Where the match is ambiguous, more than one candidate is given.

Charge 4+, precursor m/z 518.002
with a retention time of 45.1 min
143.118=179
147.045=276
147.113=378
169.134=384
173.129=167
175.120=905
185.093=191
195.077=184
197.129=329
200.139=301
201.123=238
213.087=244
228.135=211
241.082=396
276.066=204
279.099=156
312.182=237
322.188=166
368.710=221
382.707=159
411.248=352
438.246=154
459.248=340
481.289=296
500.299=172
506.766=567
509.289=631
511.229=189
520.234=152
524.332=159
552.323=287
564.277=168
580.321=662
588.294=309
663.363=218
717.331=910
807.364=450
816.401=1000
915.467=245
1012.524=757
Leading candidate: RPPSAATTC(cam)DPVVEEHFR
Chance of being right: 0.99
Mods: carbamidomethylation on C9
Elemental formula: C88H137N27O29S
Calculated mass: 2067.9796 Da
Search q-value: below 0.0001
Source protein: Transcription cofactor vestigial-like protein 4 (VGLL4, Q14135)
Species: Homo sapiens
Order taken from the database: R1-S4, T7-C9
Assignments:
143.118=179 "none"
147.045=276 "none"
147.113=378 "none"
169.134=384 "internal PV-28"
173.129=167 "none"
175.120=905 "y1"
185.093=191 "internal PS"
195.077=184 "none"
197.129=329 "internal PV"
200.139=301 "none"
201.123=238 "none"
213.087=244 "internal DP"
228.135=211 "none"
241.082=396 "none"
276.066=204 "internal C(cam)D"
279.099=156 "none"
312.182=237 "none"
322.188=166 "y2"
368.710=221 "none"
382.707=159 "b8-18(2+)"
411.248=352 "none"
438.246=154 "b4"
459.248=340 "y3"
481.289=296 "a5"
500.299=172 "none"
506.766=567 "y8(2+)"
509.289=631 "b5"
511.229=189 "none"
520.234=152 "b10-18(2+)"
524.332=159 "none"
552.323=287 "none"
564.277=168 "y9(2+)"
580.321=662 "b6"
588.294=309 "y4"
663.363=218 "b7-18"
717.331=910 "y5"
807.364=450 "y14-18(2+)"
816.401=1000 "y6"
915.467=245 "y7"
1012.524=757 "y8"

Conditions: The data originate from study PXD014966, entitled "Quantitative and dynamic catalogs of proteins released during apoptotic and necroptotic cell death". Species sampled: Homo sapiens. Sample details: time: 7 h; method: label-free. Enzyme: trypsin. The data were collected using HCD fragmentation.